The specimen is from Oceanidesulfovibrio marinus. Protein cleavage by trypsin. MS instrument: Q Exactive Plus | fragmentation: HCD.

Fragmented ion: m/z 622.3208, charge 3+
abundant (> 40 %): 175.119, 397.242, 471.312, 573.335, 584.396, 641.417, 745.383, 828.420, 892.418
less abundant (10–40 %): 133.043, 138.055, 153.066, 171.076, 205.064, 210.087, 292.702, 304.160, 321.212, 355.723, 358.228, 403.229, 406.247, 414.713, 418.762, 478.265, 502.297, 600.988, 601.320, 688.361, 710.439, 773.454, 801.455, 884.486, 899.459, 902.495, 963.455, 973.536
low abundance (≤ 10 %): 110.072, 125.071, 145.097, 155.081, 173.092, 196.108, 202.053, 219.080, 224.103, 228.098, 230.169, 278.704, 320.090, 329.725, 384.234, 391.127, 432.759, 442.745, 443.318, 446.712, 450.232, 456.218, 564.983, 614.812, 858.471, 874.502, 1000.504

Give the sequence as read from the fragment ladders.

In neutral form, the 3+ precursor at m/z 622.3208 has a mass of 1863.941 Da.

y series, reading in from the C-terminus, initial value water plus a proton (19.018):
y1 175.119: +156.101 = R
y2 304.160: +129.041 = E
y3 403.229: +99.069 = V
y4 502.297: +99.068 = V
y5 573.335: +71.038 = A
y6 688.361: +115.026 = D
y7 745.383: +57.022 = G
y8 892.418: +147.035 = M(+15.99)
y9 963.455: +71.037 = A
Final y -> MH+: 901.49 = an unresolved gap

b-ion ladder, read starting at the N-terminus, from a single proton (1.007):
b1 358.228: +357.221 = Q with the terminal +229.16
b2 471.312: +113.084 = L/I
b3 584.396: +113.084 = L/I
b4 641.417: +57.021 = G
b5 801.455: +160.038 = C(+57.02)
b6 902.495: +101.040 = T
b7 973.536: +71.041 = A

The spectrum is assigned to (+229.16)-QLLGC(+57.02)TAM(+15.99)GDAVVER, calculated mass 1863.939 Da. Note that the steps do not separate L from I.

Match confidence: 99%
What each peak is:
m/z 133.043: immonium C(cam)
m/z 145.097: internal TA-CO
m/z 155.081: internal TA-H2O
m/z 173.092: internal TA
m/z 175.119: y1
m/z 205.064: internal M(+15.99)G
m/z 219.080: internal AM(+15.99)
m/z 230.169: cleaved tag
m/z 304.160: y2
m/z 320.090: internal M(+15.99)GD
m/z 358.228: b1
m/z 391.127: internal AM(+15.99)GD
m/z 403.229: y3
m/z 414.713: y8-CH4SO(2+)
m/z 443.318: a2
m/z 446.712: y8(2+)
m/z 471.312: b2
m/z 502.297: y4
m/z 573.335: y5
m/z 584.396: b3
m/z 600.988: precursor-CH4SO(3+)
m/z 601.320: precursor-CH4SO(3+) iso1
m/z 641.417: b4
m/z 688.361: y6
m/z 745.383: y7
m/z 773.454: a5
m/z 801.455: b5
m/z 828.420: y8-CH4SO
m/z 874.502: a6
m/z 884.486: b6-H2O
m/z 892.418: y8
m/z 899.459: y9-CH4SO
m/z 902.495: b6
m/z 963.455: y9
m/z 973.536: b7
m/z 1000.504: y10-CH4SO